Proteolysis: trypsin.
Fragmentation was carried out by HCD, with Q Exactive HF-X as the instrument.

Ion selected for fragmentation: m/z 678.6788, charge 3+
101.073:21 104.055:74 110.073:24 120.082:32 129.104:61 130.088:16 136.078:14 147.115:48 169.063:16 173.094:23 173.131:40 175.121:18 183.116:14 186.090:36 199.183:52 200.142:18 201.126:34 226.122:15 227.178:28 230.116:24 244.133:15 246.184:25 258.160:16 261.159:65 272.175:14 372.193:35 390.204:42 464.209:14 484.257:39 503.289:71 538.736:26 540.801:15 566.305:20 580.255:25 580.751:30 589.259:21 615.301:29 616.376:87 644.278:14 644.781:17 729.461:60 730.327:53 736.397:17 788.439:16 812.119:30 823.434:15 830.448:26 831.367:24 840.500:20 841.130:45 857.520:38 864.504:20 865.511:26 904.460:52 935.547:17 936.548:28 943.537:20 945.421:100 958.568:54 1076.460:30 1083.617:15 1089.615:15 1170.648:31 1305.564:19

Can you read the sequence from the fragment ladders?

Converting the precursor at m/z 678.6788 (3+) to neutral mass gives 2033.015 Da.

Beginning at water plus a proton (19.018), read the y ions from the C-terminus:
y1 147.115: +128.097 = K
y2 261.159: +114.044 = N
y3 390.204: +129.045 = E
y4 503.289: +113.085 = L/I
y5 616.376: +113.087 = L/I
y6 729.461: +113.085 = L/I
y7 857.520: +128.059 = Q
y8 958.568: +101.048 = T
y9 1089.615: +131.047 = M
Intact peptide (MH+) less the final y ion: 944.41 = unidentified residues

Beginning at a proton (1.007), read the b ions from the N-terminus:
b2 258.160: +257.153 = a gap (could be E + K, or R + T, in either order)
b4 484.257: +226.097 = a gap (could be E + P, in either order)
b5 615.301: +131.044 = M
b6 730.327: +115.026 = D
b8 945.421: +215.094 = a gap (could be N + T, or Q + S, in either order)
b9 1076.460: +131.039 = M
b11 1305.564: +229.104 = a gap (could be Q + T, in either order)

That gives [257.153 Da][226.097 Da]MD[215.094 Da]MTQLLLENK; these steps do not settle the rest. Read L as L or I.

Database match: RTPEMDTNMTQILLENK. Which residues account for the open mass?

RT accounts for the 257.153 gap (calc. 257.149).
PE accounts for the 226.097 gap (calc. 226.095).
TN accounts for the 215.094 gap (calc. 215.091).
Whole peptide: calculated 2032.992 Da, measured 2033.015.

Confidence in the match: 0.99
What each peak is: imm(Q) 101.073 | imm(M) 104.055 | y1-H2O 129.104 | y1-NH3 130.088 | y1 147.115 | internal IL-CO 199.183 | internal IL 227.178 | internal TQ 230.116 | y2-NH3 244.133 | b2 258.160 | y2 261.159 | y3-H2O 372.193 | y3 390.204 | b8-H2O(2+) 464.209 | b4 484.257 | y4 503.289 | b9(2+) 538.736 | b10-H2O(2+) 580.255 | b10-NH3(2+) 580.751 | b10(2+) 589.259 | b5 615.301 | y5 616.376 | b11-NH3(2+) 644.781 | y6 729.461 | b6 730.327 | y7-NH3 840.500 | y7 857.520 | b8 945.421 | y8 958.568 | b9 1076.460 | y9 1089.615 | b11 1305.564